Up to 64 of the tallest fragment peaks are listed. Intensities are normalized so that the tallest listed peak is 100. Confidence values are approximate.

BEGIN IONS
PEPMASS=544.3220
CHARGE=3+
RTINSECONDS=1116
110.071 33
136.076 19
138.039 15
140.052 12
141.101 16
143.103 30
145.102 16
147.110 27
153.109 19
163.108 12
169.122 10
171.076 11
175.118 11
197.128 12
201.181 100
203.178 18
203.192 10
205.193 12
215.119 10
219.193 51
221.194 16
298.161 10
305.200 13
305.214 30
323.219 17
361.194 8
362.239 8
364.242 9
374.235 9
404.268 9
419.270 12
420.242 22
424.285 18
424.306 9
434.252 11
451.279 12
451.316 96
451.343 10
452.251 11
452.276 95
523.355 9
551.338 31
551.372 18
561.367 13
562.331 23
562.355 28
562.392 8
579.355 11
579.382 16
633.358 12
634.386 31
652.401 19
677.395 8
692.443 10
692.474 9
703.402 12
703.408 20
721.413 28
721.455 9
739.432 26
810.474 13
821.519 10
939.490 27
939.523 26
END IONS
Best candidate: (itraq8)-FVTSAEIQK(itraq8) (high, 99%)
PTMs: an iTRAQ 8-plex tag on the N-terminus and an iTRAQ 8-plex tag on K9; Elemental formula: C60[13C]14H123N17[15N]2O21; Monoisotopic mass: 1629.9551 Da; Bonds covered: 7 of 8; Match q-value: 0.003
Fragment annotation:
  305.21 cleaved tag
  424.29 a1
  451.32 y1
  452.28 b1
  523.36 a2
  561.37 y2-H2O
  562.36 y2-NH3
  579.38 y2
  634.39 b3-H2O
  652.40 b3
  692.47 y3
  721.41 b4-H2O
  739.43 b4
  810.47 b5
  821.52 y4
  939.52 b6

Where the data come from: The sample under study is from Arachis hypogaea. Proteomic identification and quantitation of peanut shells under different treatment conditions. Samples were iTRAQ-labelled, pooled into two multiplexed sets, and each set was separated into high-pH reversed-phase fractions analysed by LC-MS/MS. Experimental condition: run type: fraction series; material: shell; extract: high-pH reversed-phase peptide fraction; itraq channels: mixed treatment conditions. The peptides come from proteins digested with trypsin. Acquisition was done on TripleTOF 5600.